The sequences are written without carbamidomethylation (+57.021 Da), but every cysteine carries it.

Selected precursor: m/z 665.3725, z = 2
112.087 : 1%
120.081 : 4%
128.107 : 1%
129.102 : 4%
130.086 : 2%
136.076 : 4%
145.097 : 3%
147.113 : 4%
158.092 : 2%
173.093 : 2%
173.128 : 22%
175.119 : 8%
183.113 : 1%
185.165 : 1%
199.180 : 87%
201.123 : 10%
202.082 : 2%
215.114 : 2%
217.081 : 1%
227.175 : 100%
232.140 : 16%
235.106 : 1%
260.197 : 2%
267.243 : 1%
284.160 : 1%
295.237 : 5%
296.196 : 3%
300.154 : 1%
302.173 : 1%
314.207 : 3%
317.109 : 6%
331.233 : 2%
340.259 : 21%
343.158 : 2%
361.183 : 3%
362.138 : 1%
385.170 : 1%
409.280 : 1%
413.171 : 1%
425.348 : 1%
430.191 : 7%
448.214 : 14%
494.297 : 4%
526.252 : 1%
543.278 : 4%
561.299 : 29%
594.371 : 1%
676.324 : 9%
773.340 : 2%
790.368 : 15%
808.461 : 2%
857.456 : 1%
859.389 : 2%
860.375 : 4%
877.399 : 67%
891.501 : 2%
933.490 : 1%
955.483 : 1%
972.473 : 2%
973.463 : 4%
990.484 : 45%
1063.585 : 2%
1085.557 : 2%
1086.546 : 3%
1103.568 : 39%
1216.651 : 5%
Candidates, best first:
- ILLLSNDISEGR - 99%
Modified residues: none
Chemical formula: C57H100N16O20
Mass error: +0.4 ppm
Backbone bonds with an ion: 11 of 11
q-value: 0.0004
Measured neutral mass: 1328.730 Da
Assignments: 227.175: b2 | 199.180: a2 | 877.399: y8 | 990.484: y9 | 1103.568: y10 | 561.299: y5 | 173.128: internal LS-CO | 340.259: b3 | 232.140: y2 | 790.368: y7 | 448.214: y4 | 201.123: internal LS | 676.324: y6 | 175.119: y1 | 430.191: internal LSND | 317.109: internal SND | 1216.651: y11 | 860.375: y8-NH3 | 973.463: y9-NH3 | 1086.546: y10-NH3 | 314.207: internal LLS | 296.196: internal LLS-H2O | 361.183: y3 | 158.092: y1-NH3 | 972.473: y9-H2O | 773.340: y7-NH3 | 215.114: y2-NH3 | 343.158: internal NDI | 859.389: y8-H2O | 1085.557: y10-H2O | 202.082: internal SN | 183.113: internal LS-H2O | 112.087: imm(R-NH3) | 217.081: internal SE

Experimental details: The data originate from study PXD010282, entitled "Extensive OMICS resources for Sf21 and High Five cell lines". The study covers Spodoptera frugiperda and Trichoplusia ni. Sample conditions: strain: Sf21; material: cells; extract: tryptic peptides, high pH reversed-phase prefractionated; method: MaxQuant Andromeda peak list, HCD FTMS. The sample was digested using trypsin. These are deconvoluted peaks, so an ion of higher charge, the precursor included, can appear at its 1+ m/z.